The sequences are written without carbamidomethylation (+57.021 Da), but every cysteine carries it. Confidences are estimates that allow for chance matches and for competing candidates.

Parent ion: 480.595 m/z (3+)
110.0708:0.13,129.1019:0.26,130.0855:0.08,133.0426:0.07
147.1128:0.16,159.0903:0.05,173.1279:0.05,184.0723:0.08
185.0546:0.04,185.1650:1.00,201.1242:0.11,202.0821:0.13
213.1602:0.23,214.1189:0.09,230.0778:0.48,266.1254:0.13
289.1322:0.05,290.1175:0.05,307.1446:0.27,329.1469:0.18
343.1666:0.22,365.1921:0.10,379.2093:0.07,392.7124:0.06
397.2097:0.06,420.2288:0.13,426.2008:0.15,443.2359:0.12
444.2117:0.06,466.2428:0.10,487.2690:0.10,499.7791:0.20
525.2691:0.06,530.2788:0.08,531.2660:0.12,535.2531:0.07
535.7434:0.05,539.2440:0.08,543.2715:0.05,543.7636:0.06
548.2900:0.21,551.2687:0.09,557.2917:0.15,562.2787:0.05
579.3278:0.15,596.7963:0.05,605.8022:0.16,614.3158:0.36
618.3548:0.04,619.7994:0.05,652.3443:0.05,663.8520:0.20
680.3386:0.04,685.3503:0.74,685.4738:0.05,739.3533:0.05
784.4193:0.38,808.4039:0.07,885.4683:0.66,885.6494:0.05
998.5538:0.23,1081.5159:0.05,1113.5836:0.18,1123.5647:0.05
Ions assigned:
147.11: y1
307.14: y2
420.23: y3
548.29: y4
685.35: y5
784.42: y6
392.71: y6++
885.47: y7
443.24: y7++
998.55: y8
499.78: y8++
1113.58: y9
557.29: y9++
614.32: y10++
663.85: y11++
213.16: b2
129.10: y1-H2O
130.09: y1-NH3
289.13: y2-H2O
290.12: y2-NH3
530.28: y4-H2O
531.27: y4-NH3
605.80: y10-NH3++
185.17: a2
173.13: internal TV-CO
201.12: internal TV
202.08: internal ND-CO
214.12: internal VN
230.08: internal ND
266.13: internal HQ
329.15: internal VND
379.21: internal HQL
444.21: internal NDLT
466.24: internal TVHQ
539.24: internal HQLC
110.07: imm(H)
133.04: imm(C(cam))
Top candidate: IVNDLTVHQLCK
Estimated probability: 0.99
Could also be: none
Chemical formula: C62H106N18O19S | Monoisotopic mass: 1438.7602 Da | Matched intensity: 80% | Bonds covered: 11 of 11 | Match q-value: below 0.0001 | Protein's organism: Toxoplasma gondii | Observed mass: 1438.763 Da | Order not fixed by the main ion series: none

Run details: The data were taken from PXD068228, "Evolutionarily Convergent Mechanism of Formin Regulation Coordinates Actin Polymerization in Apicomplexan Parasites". Taxon: Toxoplasma gondii ME49. Sample details: strain: ME49; extract: in-gel tryptic digest. For digestion, trypsin was used. The spectra were recorded on Orbitrap Eclipse.